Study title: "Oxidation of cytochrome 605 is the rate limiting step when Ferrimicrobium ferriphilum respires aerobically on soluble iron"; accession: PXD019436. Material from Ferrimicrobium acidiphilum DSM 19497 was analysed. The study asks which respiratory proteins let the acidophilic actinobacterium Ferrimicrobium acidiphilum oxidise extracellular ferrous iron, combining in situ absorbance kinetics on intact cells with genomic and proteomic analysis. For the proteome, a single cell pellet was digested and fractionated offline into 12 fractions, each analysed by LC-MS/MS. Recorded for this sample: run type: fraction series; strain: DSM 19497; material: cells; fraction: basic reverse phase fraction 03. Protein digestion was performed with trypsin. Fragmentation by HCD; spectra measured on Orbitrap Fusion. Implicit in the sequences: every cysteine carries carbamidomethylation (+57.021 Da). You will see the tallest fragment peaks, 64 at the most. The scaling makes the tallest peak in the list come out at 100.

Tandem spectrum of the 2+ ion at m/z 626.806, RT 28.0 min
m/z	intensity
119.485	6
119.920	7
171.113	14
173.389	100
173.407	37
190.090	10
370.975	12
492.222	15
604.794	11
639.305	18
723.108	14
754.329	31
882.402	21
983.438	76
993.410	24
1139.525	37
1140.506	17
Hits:
- IGVTQDFEESK (very strong, 99%)
Modifications: none | Calculated monoisotopic mass: 1251.5983 Da | Matched intensity: 39% | Bonds covered: 5 of 10 | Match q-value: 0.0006 | From protein: 3-phenylpropionate/cinnamic acid dioxygenase ferredoxin subunit (hcaC, A0A0D8FYA2) | Protein positions: 4-14 | Protein's organism: Ferrimicrobium acidiphilum | Observed mass: 1251.597 Da | Order not shown by the fragments: T4-Q5, F7-K11
What each peak is:
171.113	b2
639.305	y5
754.329	y6
983.438	y8
1139.525	y10